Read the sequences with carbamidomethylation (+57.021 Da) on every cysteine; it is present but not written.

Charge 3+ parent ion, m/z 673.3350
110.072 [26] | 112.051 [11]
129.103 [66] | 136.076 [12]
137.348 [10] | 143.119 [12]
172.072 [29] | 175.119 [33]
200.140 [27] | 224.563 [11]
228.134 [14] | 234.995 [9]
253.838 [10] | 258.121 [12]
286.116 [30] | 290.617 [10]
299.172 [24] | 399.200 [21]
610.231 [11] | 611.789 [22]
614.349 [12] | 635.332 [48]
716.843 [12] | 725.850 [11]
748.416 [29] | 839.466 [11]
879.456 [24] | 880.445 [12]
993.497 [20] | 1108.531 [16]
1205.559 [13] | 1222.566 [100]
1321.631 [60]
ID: NGNIGIQVNDNMICATKR, probability 0.99
PTMs: only the fixed ones
Monoisotopic mass: 2016.9833 Da
Precursor mass error: -0.1 ppm
Backbone bonds with an ion: 11 of 17
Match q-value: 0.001
Neutral mass: 2016.983 Da
Stretches of unproven order: N1-G2, G5-Q7, C14-K17
Peaks accounted for:
ion	m/z
y(1)	175.119
y(5)	635.332
y(6)	748.416
y(7)	879.456
y(8)	993.497
y(9)	1108.531
y(10)	1222.566
y(10)^2	611.789
y(11)	1321.631
b(2)	172.072
b(3)	286.116
b(4)	399.200
y(12)-NH3^2	716.843
a(3)	258.121
int NI-CO	200.140
int NI	228.134
int GIQ	299.172

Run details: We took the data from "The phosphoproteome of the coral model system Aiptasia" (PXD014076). The specimen is from Exaiptasia diaphana. Recorded for this sample: material: whole anemones; extract: TiO2 phosphopeptide enrichment after high pH fractionation. Proteolysis: trypsin. Charge deconvolution was applied to those fragments whose charge was readable.